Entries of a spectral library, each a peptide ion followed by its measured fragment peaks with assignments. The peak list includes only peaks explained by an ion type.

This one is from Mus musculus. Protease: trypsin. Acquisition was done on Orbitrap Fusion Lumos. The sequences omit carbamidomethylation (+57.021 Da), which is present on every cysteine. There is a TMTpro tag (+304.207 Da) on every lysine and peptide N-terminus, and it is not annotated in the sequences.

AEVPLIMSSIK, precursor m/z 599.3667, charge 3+
173.128	3	int. SI-CO
183.149	4	int. PL-CO
201.123	2	int. SI
211.144	6	int. PL
217.136	3	int. IM-CO
219.079	2	int. MS
245.131	2	int. IM
305.214	11	cleaved tag
324.228	3	int. PLI
376.251	6	b1
451.319	78	y1
477.299	3	a2
505.293	28	b2
564.403	25	y2
576.367	7	a3
586.351	2	b3-H2O
604.362	100	b3
633.425	2	y3-H2O
651.435	17	y3
701.414	30	b4
720.456	2	y4-H2O
738.467	22	y4
786.503	9	a5
814.498	97	b5
851.497	2	y5-H2O
852.479	2	y5-NH3
869.507	12	y5
899.587	2	a6
927.581	16	b6
982.591	2	y6
Certainty: near certain

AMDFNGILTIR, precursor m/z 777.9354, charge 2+
120.080	43	immonium F
158.092	11	y1-NH3
175.118	61	y1
285.153	10	int. NGI
288.202	11	y2
305.214	46	cleaved tag
348.256	10	a1
376.251	15	b1
389.249	7	y3
485.308	8	y4-NH3
502.333	8	y4
622.318	29	b3
672.438	11	y6
769.386	12	b4
786.483	9	y7
883.431	9	b5
933.550	100	y8
940.449	41	b6
1025.537	11	a7
1048.577	9	y9
1053.532	10	b7
1179.616	10	y10
Certainty: near certain

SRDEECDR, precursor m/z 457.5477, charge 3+
112.087	13	immonium R-NH3
158.092	19	y1-NH3
175.119	100	y1
273.119	10	y2-NH3
290.145	9	y2
305.215	11	cleaved tag
332.191	9	b3++
392.247	11	b1
396.711	5	b4++
450.177	26	y3
531.319	5	b2-NH3
541.248	5	b6++
579.220	27	y4
646.349	8	b3-NH3
690.253	12	y5-H2O
708.262	32	y5
805.280	9	y6-H2O
823.289	35	y6
962.364	7	y7-NH3
1370.631	23	p
Certainty: near certain

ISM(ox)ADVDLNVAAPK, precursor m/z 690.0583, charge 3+
169.097	3	int. AP
186.123	5	int. NV-CO
187.071	3	int. AD
187.107	5	int. DV-CO
201.123	8	int. DL-CO
214.118	5	int. NV
215.102	5	int. DV
228.134	5	int. LN
229.118	4	int. DL
274.689	11	y2++
285.155	2	int. NVA
305.214	10	cleaved tag
330.129	4	int. DVD
343.160	4	int. DLN
390.303	6	a1
401.166	3	int. ADVD
418.298	31	b1
421.138	5	int. SM(ox)AD
442.229	3	int. VDLN
451.319	38	y1
487.319	5	b2-H2O
505.330	9	b2
548.372	100	y2
588.367	2	b3-CH4SO
619.409	17	y3
634.354	21	b3-H2O
652.365	18	b3
659.404	3	b4-CH4SO
723.402	13	b4
774.430	15	b5-CH4SO
789.514	3	y5
838.428	66	b5
873.499	3	b6-CH4SO
937.497	21	b6
988.525	16	b7-CH4SO
1052.523	50	b7
1165.607	5	b8
1279.649	4	b9
Certainty: near certain